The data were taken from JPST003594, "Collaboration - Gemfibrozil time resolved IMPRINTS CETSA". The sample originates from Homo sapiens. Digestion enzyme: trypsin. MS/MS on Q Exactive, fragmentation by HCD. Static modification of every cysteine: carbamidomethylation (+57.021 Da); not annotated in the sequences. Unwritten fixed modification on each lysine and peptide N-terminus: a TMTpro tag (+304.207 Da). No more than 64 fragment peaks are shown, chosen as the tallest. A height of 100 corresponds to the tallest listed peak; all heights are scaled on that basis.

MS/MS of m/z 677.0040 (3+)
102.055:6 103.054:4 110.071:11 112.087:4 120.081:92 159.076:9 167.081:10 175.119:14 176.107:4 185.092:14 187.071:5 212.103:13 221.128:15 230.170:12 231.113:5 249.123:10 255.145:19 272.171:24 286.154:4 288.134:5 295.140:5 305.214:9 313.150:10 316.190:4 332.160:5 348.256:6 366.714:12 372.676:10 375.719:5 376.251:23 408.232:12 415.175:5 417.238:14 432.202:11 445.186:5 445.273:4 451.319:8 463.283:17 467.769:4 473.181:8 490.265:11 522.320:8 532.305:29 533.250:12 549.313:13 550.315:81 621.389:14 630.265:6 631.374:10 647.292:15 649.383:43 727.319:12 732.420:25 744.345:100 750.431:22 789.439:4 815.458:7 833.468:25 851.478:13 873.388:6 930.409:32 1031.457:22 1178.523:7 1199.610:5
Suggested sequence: ASSVTTFTGEPNTCPR - firm
PTMs: only the fixed ones | Molecular formula: C79[13C]7H138N22[15N]2O30S | Calculated mass: 2027.9907 Da | Matched intensity: 82% | Cleavages seen: 15 of 15 | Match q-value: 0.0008 | Protein: Cysteine-rich protein 2 (CRIP2, P52943) | Precursor neutral mass: 2027.990 Da
What each peak is: E immonium at 102.055 | R-17 immonium at 112.087 | F immonium at 120.081 | int(TG) at 159.076 | y(1) at 175.119 | int(GE) at 187.071 | int(PN) at 212.103 | int(TF-28) at 221.128 | int(TF-18) at 231.113 | int(TF) at 249.123 | y(2)-17 at 255.145 | y(2) at 272.171 | int(PNT-18) at 295.140 | whole tag at 305.214 | int(PNT) at 313.150 | a(1) at 348.256 | y(6)^2 at 372.676 | b(1) at 376.251 | y(3)-17 at 415.175 | y(3) at 432.202 | b(2)-18 at 445.273 | b(2) at 463.283 | int(PNTC) at 473.181 | a(3) at 522.320 | b(3)-18 at 532.305 | y(4) at 533.250 | b(3) at 550.315 | a(4) at 621.389 | y(5)-17 at 630.265 | b(4)-18 at 631.374 | y(5) at 647.292 | b(4) at 649.383 | y(6)-17 at 727.319 | b(5)-18 at 732.420 | y(6) at 744.345 | b(5) at 750.431 | b(6)-18 at 833.468 | b(6) at 851.478 | y(7) at 873.388 | y(8) at 930.409 | y(9) at 1031.457 | y(10) at 1178.523